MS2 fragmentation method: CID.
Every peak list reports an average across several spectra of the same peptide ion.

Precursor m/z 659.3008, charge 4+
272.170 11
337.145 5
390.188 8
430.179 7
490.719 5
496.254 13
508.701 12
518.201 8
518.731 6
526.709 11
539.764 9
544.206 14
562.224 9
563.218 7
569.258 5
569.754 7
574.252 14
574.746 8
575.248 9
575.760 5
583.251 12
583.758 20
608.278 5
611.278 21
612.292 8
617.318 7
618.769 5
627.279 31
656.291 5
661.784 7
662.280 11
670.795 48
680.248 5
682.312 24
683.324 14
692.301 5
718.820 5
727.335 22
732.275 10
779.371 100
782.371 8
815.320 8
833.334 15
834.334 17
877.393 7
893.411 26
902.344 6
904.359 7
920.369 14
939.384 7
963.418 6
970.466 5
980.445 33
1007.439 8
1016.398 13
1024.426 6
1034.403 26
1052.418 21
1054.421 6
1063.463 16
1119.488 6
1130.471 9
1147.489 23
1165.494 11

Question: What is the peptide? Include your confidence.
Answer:
#1 EPQEHETSNLISSW[Oxidation]SNPADSHPR - 99%

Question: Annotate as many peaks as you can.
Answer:
| m/z | ion |
|---|---|
| 272.170 | y2 |
| 337.145 | b3-H2O |
| 390.188 | y7++ |
| 490.719 | y9++ |
| 496.254 | y4 |
| 518.201 | b9-NH3++ |
| 526.709 | b9++ |
| 574.252 | b10-H2O++ |
| 574.746 | b10-NH3++ |
| 575.248 | b10-NH3++ M+1 |
| 583.251 | b10++ |
| 611.278 | y5 |
| 682.312 | y6 |
| 683.324 | b12++ |
| 732.275 | b6-H2O |
| 779.371 | y7 |
| 833.334 | b7-H2O |
| 834.334 | b7-NH3 |
| 893.411 | y8 |
| 920.369 | b8-H2O |
| 963.418 | y9-NH3 |
| 980.445 | y9 |
| 1007.439 | y18++ |
| 1024.426 | a9 |
| 1034.403 | b9-H2O |
| 1052.418 | b9 |
| 1147.489 | b10-H2O |
| 1165.494 | b10 |

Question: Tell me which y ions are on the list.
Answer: y2, y4, y5, y6, y7, y8, y9 and y18.

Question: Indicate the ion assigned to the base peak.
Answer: Identity of m/z 779.371: y7 - the last 7 residues (PADSHPR), charge 1+.

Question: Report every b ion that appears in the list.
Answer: b9, b10 and b12.

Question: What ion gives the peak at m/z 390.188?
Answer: m/z 390.188 is identified as y7++, representing the last 7 residues (PADSHPR), charge 2+.